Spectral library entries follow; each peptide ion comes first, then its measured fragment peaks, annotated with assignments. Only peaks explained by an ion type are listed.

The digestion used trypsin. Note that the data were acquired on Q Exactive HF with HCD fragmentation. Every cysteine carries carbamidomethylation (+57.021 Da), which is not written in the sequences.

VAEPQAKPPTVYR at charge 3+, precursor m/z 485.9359
[101.071,23%] [imm. Q]
[102.055,27%] [imm. E]
[136.075,66%] [imm. Y]
[143.117,69%] [a2]
[158.092,11%] [y1-NH3]
[171.112,56%] [b2]
[175.118,39%] [y1]
[297.155,25%] [internal PQA]
[366.704,21%] [y6^2]
[578.824,16%] [y10^2]
[635.351,18%] [y5]
[732.401,100%] [y6]
[860.499,11%] [y7]
[931.534,21%] [y8]
Confidence: confident

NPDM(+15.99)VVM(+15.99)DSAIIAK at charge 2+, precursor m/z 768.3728
[129.102,89%] [y1-H2O]
[130.086,42%] [y1-NH3]
[147.112,78%] [y1]
[184.107,24%] [a2]
[195.076,44%] [b2-NH3]
[200.138,15%] [y2-H2O]
[212.102,58%] [b2]
[218.149,100%] [y2]
[309.118,23%] [b3-H2O]
[310.101,24%] [b3-NH3]
[327.128,13%] [b3]
[331.232,56%] [y3]
[360.121,34%] [internal PDM(+15.99)]
[362.136,14%] [internal DM(+15.99)V]
[410.166,13%] [b4-CH4SO]
[444.317,14%] [y4]
[457.137,21%] [b4-NH3]
[459.189,17%] [internal PDM(+15.99)V]
[474.162,24%] [b4]
[573.226,14%] [b5]
[602.383,20%] [y6]
[717.414,22%] [y7]
[800.449,25%] [y8-CH4SO]
[864.448,24%] [y8]
[899.516,33%] [y9-CH4SO]
[963.516,36%] [y9]
[1092.437,12%] [b10]
[1145.624,15%] [y11-CH4SO]
Confidence: confident

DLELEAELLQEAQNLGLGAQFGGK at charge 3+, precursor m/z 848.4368
[101.071,20%] [imm. Q]
[102.055,18%] [imm. E]
[120.081,35%] [imm. F]
[129.102,20%] [y1-H2O]
[130.086,7%] [y1-NH3]
[143.118,12%] [internal LG-CO]
[147.112,16%] [y1]
[171.112,9%] [internal LG]
[199.180,6%] [internal LL-CO]
[200.102,11%] [internal AQ]
[200.138,8%] [internal NL-CO]
[201.087,15%] [internal EA]
[201.123,100%] [a2]
[204.134,13%] [y2]
[215.138,14%] [internal LE-CO]
[225.123,8%] [internal LE-H2O]
[227.174,7%] [internal LL]
[228.133,15%] [internal NL]
[229.118,60%] [b2]
[242.149,14%] [internal LQ]
[243.108,8%] [internal QN]
[243.133,26%] [internal LE]
[244.130,8%] [y3-NH3]
[258.107,12%] [internal QE]
[261.155,30%] [y3]
[311.136,7%] [internal QEA-H2O]
[314.173,15%] [internal LEA]
[329.145,7%] [internal QEA]
[358.160,56%] [b3]
[408.224,28%] [y4]
[443.210,8%] [internal ELEA]
[471.244,15%] [b4]
[519.258,9%] [y5-NH3]
[536.284,7%] [y5]
[600.283,11%] [b5]
[607.318,10%] [y6]
[664.339,57%] [y7]
[671.324,12%] [b6]
[777.422,15%] [y8]
[800.360,18%] [b7]
[834.443,74%] [y9]
[913.446,18%] [b8]
[947.527,18%] [y10]
[1026.528,8%] [b9]
[1061.576,18%] [y11]
[1172.590,7%] [y12-NH3]
[1189.621,7%] [y12]
[1260.674,8%] [y13]
[1389.697,7%] [y14]
Confidence: confident

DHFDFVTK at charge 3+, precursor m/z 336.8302
[101.107,3%] [imm. K]
[110.071,13%] [imm. H]
[120.081,100%] [imm. F]
[129.102,37%] [y1-H2O]
[130.086,25%] [y1-NH3]
[147.112,30%] [y1]
[173.128,5%] [internal VT-CO]
[174.117,1%] [y3^2]
[201.123,2%] [internal VT]
[225.097,10%] [a2]
[230.149,9%] [y2-H2O]
[231.133,2%] [y2-NH3]
[235.082,7%] [b2-H2O]
[248.159,33%] [y2]
[253.092,58%] [b2]
[257.138,1%] [internal HF-CO]
[263.101,1%] [internal FD]
[285.133,1%] [internal HF]
[329.217,2%] [y3-H2O]
[347.227,8%] [y3]
[382.149,5%] [b3-H2O]
[400.160,15%] [b3]
[497.176,5%] [b4-H2O]
[515.187,23%] [b4]
[634.260,3%] [a5]
[662.254,2%] [b5]
Confidence: confident

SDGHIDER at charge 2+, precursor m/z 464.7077
[102.055,9%] [imm. E]
[110.071,55%] [imm. H]
[112.087,14%] [imm. R-NH3]
[158.092,12%] [y1-NH3]
[175.071,10%] [a2]
[175.118,60%] [y1]
[203.066,10%] [b2]
[287.134,5%] [y2-NH3]
[304.160,100%] [y2]
[310.112,7%] [internal DGH]
[335.169,26%] [y5^2]
[363.679,18%] [y6^2]
[369.149,18%] [a4]
[397.145,18%] [b4]
[419.187,24%] [y3]
[421.191,7%] [y7^2]
[455.704,5%] [prec-H2O^2]
[532.270,27%] [y4]
[625.257,9%] [b6]
[669.327,7%] [y5]
[726.351,12%] [y6]
Confidence: confident